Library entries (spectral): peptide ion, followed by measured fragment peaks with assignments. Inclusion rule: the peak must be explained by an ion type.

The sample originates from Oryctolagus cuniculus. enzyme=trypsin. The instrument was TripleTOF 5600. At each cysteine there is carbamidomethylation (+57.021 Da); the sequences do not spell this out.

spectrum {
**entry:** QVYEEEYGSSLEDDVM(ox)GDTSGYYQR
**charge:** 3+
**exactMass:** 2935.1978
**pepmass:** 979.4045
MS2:
136.076, 1000 (imm. Y); 175.120, 76 (y1); 228.138, 63 (b2); 286.148, 101 (y2-NH3); 303.176, 113 (y2); 361.137, 88 (int(GDTS)); 374.172, 274 (b3-NH3); 404.145, 113 (int(YEE-H2O));
422.156, 271 (int(YEE)); 449.215, 76 (y3-NH3); 466.241, 281 (y3); 503.208, 211 (b4-NH3); 551.201, 76 (int(YEEE)); 629.306, 139 (y4); 686.324, 328 (y5); 761.303, 89 (b6-NH3);
773.361, 324 (y6); 874.416, 588 (y7); 989.435, 113 (y8); 1028.455, 68 (y9-H2O); 1046.463, 643 (y9); 1067.419, 50 (b9-H2O); 1193.489, 180 (y10); 1228.569, 79 (y11-CH4SO);
1292.571, 38 (y11); 1397.553, 25 (b12-NH3); 1458.626, 123 (y13-CH4SO)
}
Assignment confidence: 99%

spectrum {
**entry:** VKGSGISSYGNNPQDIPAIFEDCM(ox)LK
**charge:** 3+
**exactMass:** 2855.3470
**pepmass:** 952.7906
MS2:
120.080, 69 (imm. F); 129.102, 173 (y1-H2O); 136.075, 130 (imm. Y); 228.171, 52 (b2); 258.145, 56 (int(SGI)); 260.197, 67 (y2); 282.182, 240 (int(IPA)); 315.168, 96 (int(GSGI));
335.137, 59 (int(YGN)); 341.145, 1000 (int(PQD)); 343.234, 98 (y3-CH4SO); 387.095, 63 (int(EDC-H2O)); 392.144, 228 (int(FED)); 405.105, 64 (int(EDC)); 407.231, 82 (y3); 429.249, 92 (b5);
449.181, 66 (int(YGNN)); 454.231, 91 (int(PQDI)); 455.187, 61 (int(NPQD)); 503.265, 286 (y4-CH4SO); 542.329, 127 (b6); 552.172, 75 (int(FEDC)); 558.291, 116 (int(PAIFE)); 567.263, 179 (y4);
618.291, 226 (y5-CH4SO); 629.364, 64 (b7); 673.322, 182 (int(PAIFED)); 682.289, 151 (y5); 716.387, 85 (b8); 747.338, 237 (y6-CH4SO); 793.334, 50 (y6-H2O); 811.330, 148 (y6);
851.458, 51 (a9); 861.447, 57 (b9-H2O); 879.454, 76 (b9); 894.400, 454 (y7-CH4SO); 936.477, 81 (b10); 958.403, 285 (y7); 1007.482, 200 (y8-CH4SO); 1050.524, 184 (b11);
1071.482, 122 (y8); 1078.528, 160 (y9-CH4SO); 1142.529, 114 (y9); 1147.533, 138 (b12-NH3); 1164.560, 474 (b12); 1175.570, 863 (y10-CH4SO); 1239.570, 672 (y10); 1467.691, 52 (y12)
}
Assignment confidence: 99%

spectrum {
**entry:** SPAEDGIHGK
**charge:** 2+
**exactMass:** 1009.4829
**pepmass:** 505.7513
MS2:
157.096, 400 (a2); 204.134, 600 (y2); 341.198, 600 (y3); 462.228, 600 (y9^2+); 511.303, 400 (y5); 539.200, 400 (b6-H2O); 626.316, 400 (y6); 755.366, 1000 (y7);
923.463, 200 (y9)
}
Assignment confidence: 90%

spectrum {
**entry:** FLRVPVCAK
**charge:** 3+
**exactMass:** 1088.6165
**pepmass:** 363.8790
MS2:
112.088, 48 (imm. R-NH3); 120.081, 1000 (imm. F); 129.103, 168 (y1-H2O); 130.087, 142 (y1-NH3); 133.043, 154 (imm. C(cam)); 147.113, 151 (y1); 169.133, 74 (int(VP-CO)); 197.129, 68 (int(VP));
200.140, 33 (y2-H2O); 204.082, 221 (int(CA-CO)); 209.137, 48 (b3^2+); 218.150, 174 (y2); 232.075, 76 (int(CA)); 260.107, 46 (int(VC)); 261.160, 51 (b2); 270.193, 215 (int(LR));
298.188, 20 (b5-H2O^2+); 307.199, 87 (b5^2+); 337.186, 21 (y6^2+); 357.161, 111 (int(PVC)); 360.170, 39 (y3-H2O); 361.156, 68 (y3-NH3); 369.262, 190 (int(LRV)); 378.181, 597 (y3);
389.269, 106 (a3); 399.256, 20 (b3-H2O); 400.237, 29 (b3-NH3); 417.263, 716 (b3); 452.299, 90 (int(RVPV)); 477.247, 176 (y4); 488.336, 118 (a4); 516.331, 417 (b4);
574.304, 319 (y5); 673.372, 45 (y6); 684.455, 69 (a6); 712.445, 39 (b6); 829.474, 153 (y7); 942.559, 388 (y8)
}
Assignment confidence: 99%